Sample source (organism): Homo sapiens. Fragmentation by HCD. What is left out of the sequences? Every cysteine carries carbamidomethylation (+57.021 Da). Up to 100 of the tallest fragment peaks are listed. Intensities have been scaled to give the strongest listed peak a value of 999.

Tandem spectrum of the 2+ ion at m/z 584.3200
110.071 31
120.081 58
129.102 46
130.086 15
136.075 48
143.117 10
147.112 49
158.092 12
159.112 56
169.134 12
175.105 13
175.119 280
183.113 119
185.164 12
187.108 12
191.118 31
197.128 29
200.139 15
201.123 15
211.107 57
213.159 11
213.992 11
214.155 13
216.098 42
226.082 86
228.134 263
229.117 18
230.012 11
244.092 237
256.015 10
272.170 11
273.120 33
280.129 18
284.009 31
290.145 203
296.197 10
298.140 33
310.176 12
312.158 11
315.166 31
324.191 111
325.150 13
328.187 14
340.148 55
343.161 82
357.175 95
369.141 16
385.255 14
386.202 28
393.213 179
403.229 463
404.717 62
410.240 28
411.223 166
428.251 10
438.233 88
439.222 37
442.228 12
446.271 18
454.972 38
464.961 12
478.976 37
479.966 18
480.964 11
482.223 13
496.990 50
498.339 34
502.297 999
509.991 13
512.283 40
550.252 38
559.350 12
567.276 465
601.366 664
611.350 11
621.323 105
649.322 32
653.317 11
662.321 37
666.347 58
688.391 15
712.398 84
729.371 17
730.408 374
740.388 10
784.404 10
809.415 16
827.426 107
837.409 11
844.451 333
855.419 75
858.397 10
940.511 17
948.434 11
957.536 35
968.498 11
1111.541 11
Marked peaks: 158.092 y1-NH3 | 175.119 y1 | 183.113 a2 | 185.164 int(VL-CO) | 200.139 int(LN-CO) | 201.123 int(EV-CO) | 211.107 b2 | 213.159 int(VL) | 216.098 int(NE-CO) | 226.082 int(NE-H2O) | 228.134 int(LN) | 229.117 int(EV) | 244.092 int(NE) | 273.120 y2-NH3 | 290.145 y2 | 296.197 a3 | 310.176 int(EVV-H2O) | 324.191 b3 | 325.150 int(NEV-H2O) | 328.187 int(EVV) | 343.161 int(NEV) | 357.175 int(LNE) | 386.202 y3-NH3 | 403.229 y3 | 410.240 a4 | 438.233 b4 | 442.228 int(NEVV) | 502.297 y4 | 550.252 b5-NH3 | 567.276 b5 | 601.366 y5 | 649.322 b6-NH3 | 666.347 b6 | 712.398 y6-H2O | 730.408 y6 | 827.426 y7-NH3 | 844.451 y7 | 940.511 y8-NH3 | 957.536 y8
Matches:
* [Gln->pyro-Glu]-QVLNEVVIDR (99%)
Monoisotopic mass: 1166.6295 Da; Mass error: -3.5 ppm; Share of listed intensity explained: 76%; Bonds covered: 8 of 9; Neutral mass: 1166.625 Da